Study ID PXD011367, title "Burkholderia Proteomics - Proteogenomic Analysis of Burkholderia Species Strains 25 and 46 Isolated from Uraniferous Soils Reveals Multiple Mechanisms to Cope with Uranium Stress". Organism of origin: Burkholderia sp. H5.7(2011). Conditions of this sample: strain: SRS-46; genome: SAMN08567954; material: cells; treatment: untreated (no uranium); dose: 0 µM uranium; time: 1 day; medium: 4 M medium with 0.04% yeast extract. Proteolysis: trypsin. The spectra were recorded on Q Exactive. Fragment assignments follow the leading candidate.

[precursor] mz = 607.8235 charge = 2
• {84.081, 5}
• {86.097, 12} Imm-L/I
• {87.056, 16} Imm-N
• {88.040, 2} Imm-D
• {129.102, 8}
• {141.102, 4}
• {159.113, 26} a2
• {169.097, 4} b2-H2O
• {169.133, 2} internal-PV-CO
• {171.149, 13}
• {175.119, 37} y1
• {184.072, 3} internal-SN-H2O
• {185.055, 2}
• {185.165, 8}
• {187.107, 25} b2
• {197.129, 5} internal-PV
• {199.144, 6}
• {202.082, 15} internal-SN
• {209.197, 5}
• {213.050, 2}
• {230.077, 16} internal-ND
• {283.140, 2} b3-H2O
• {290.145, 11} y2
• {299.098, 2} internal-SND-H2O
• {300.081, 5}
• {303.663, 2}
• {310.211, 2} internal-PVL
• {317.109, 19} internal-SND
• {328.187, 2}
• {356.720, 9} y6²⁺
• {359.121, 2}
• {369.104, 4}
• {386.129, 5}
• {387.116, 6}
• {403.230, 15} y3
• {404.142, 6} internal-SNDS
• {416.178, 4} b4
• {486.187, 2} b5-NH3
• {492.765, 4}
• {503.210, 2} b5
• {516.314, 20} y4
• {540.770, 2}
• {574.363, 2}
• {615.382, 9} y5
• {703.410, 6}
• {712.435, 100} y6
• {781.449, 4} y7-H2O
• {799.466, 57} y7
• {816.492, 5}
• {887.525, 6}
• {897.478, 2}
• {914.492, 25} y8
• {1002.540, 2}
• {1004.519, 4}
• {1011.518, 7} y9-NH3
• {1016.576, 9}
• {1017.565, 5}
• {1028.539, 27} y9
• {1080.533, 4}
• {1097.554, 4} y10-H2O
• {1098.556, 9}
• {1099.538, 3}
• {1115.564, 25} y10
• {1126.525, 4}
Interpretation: VSNDSPVLLDR (very strong)
Precursor mass error: +1.8 ppm
Explained intensity: 78%
Bond coverage: 10 of 10
Precursor neutral mass: 1213.632 Da
Order not shown by the fragments: none